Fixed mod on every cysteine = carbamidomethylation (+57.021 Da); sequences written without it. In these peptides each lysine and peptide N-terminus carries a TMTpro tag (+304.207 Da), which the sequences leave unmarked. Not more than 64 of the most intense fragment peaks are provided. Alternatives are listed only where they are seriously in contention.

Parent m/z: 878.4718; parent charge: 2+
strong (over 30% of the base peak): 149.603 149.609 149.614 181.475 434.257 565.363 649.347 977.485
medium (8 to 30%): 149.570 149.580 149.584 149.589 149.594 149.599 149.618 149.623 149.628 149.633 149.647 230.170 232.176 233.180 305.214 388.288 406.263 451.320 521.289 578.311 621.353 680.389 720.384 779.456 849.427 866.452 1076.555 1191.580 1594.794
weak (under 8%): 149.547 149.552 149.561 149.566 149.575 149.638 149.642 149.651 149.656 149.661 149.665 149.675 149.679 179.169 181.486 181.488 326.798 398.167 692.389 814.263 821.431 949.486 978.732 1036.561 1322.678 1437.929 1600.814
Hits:
1. ESGAAEQVDNK - 0.99
Modified residues: only the fixed ones
Molecular formula: C61[13C]14H124N16[15N]4O27
Monoisotopic mass: 1754.9296 Da
Precursor mass error: -0.3 ppm
Intensity explained: 38%
Cleavages seen: 10 of 10
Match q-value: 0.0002
Interpreted peaks:
- intact tag, 305.214
- a1, 406.263
- b1, 434.257
- y1, 451.320
- b2, 521.289
- y2, 565.363
- b3, 578.311
- a4, 621.353
- b4, 649.347
- y3, 680.389
- a5, 692.389
- b5, 720.384
- y4, 779.456
- a6, 821.431
- b6, 849.427
- a7, 949.486
- b7, 977.485
- y6, 1036.561
- b8, 1076.555
- b9, 1191.580
- y10, 1322.678

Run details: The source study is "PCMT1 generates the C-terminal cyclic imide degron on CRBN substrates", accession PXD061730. The study covers Homo sapiens and Mus musculus. The sample: run type: fraction series; material: hippocampus; tmt channels: wild type and Crbn knockout mice (4 each); fraction: 4. The enzyme used for digestion was trypsin. Precursors were fragmented using HCD; instrument: Orbitrap Eclipse.